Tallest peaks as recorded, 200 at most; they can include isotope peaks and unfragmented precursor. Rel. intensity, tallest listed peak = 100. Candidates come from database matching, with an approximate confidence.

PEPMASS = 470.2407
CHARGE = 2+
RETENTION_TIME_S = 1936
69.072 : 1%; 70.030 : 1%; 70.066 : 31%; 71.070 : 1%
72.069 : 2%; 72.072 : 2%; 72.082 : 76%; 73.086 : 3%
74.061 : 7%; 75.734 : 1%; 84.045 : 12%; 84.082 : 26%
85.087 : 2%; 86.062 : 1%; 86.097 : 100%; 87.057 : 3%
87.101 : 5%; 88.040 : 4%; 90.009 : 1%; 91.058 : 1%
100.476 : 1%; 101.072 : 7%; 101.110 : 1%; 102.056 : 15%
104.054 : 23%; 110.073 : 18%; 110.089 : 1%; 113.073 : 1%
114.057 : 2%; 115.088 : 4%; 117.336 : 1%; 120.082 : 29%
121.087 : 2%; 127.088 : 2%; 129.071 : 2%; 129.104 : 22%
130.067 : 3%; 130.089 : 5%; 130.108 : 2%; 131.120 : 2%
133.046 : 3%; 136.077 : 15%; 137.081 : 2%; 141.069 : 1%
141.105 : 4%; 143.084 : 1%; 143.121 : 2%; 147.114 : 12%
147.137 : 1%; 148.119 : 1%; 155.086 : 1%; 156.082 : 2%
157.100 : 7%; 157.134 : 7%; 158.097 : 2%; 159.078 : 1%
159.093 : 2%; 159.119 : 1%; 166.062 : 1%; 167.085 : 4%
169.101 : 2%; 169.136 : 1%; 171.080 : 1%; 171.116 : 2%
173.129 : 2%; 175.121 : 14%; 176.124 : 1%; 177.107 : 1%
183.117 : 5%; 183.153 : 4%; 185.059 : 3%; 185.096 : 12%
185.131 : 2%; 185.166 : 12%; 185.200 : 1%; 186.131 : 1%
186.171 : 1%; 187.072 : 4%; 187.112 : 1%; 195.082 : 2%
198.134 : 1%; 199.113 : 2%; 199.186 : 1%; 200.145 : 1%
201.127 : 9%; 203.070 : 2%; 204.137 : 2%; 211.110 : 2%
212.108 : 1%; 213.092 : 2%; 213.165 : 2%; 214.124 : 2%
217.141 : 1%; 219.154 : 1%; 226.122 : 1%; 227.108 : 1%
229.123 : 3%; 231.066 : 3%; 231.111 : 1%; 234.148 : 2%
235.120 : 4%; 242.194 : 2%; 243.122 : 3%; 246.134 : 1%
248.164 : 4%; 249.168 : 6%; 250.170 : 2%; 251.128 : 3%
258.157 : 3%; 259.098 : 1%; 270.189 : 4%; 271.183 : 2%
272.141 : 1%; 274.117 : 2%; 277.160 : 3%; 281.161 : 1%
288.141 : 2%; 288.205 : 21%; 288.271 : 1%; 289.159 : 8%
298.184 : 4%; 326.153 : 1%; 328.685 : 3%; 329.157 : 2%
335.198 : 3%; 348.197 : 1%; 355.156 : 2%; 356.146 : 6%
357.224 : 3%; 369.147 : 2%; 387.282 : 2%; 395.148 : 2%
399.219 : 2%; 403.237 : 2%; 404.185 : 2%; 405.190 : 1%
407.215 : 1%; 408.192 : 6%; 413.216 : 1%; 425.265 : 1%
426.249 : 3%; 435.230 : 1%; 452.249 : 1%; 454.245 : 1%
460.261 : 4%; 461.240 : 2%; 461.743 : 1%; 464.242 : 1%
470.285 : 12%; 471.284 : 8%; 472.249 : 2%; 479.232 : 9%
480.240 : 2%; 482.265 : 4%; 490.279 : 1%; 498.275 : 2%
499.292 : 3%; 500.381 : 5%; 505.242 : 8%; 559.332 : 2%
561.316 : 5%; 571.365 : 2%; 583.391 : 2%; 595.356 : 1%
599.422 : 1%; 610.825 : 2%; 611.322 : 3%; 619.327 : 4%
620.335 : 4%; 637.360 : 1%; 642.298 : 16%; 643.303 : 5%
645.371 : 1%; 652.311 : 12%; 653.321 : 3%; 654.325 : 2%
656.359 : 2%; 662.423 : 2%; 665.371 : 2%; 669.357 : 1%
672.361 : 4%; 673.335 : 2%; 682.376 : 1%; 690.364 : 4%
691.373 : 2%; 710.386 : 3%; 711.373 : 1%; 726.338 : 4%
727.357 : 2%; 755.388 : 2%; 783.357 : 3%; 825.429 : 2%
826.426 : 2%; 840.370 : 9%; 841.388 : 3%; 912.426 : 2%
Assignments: 147.114 = y1 +K | 248.164 = y2 +T | 408.192 = y3 +C[Carbamidomethyl] | 479.232 = y4 +A | 642.298 = y5 +Y | 755.388 = y6 +L | 826.426 = y7 +A | 114.057 = b1 +[Acetyl]-A | 185.096 = b2 +A | 298.184 = b3 +L | 461.240 = b4 +Y | 129.104 = y1-H2O | 130.089 = y1-NH3 | 231.111 = y4-H2O^2 | 167.085 = b2-H2O | 86.062 = a1 | 157.100 = a2 | 270.189 = a3 | 348.197 = internal ALY | 74.061 = immonium T | 84.082 = immonium K-NH3 | 86.097 = immonium L/I | 101.110 = immonium K | 133.046 = immonium C(cam) | 136.077 = immonium Y | 85.087 = immonium K-NH3 M+1 | 87.101 = immonium L/I M+1 | 130.108 = y1-H2O M+1 | 137.081 = immonium Y M+1 | 148.119 = y1 M+1 | 480.240 = y4 M+1 | 643.303 = y5 M+1
Call: [Acetyl]-AALYAC[Carbamidomethyl]TK, very high
Error: +14.6 ppm; Matched intensity: 31%; Taxon: Homo sapiens; Measured neutral mass: 938.467 Da; Residues whose order the peaks leave open: none

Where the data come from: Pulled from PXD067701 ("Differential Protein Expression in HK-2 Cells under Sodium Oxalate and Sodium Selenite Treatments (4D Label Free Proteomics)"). The specimen is from Homo sapiens. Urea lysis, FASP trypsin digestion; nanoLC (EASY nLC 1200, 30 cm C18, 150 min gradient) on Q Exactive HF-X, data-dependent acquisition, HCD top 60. Experimental condition: strain: HK-2; material: cells. Peptides were generated by digestion with trypsin. The experiment used HCD for fragmentation.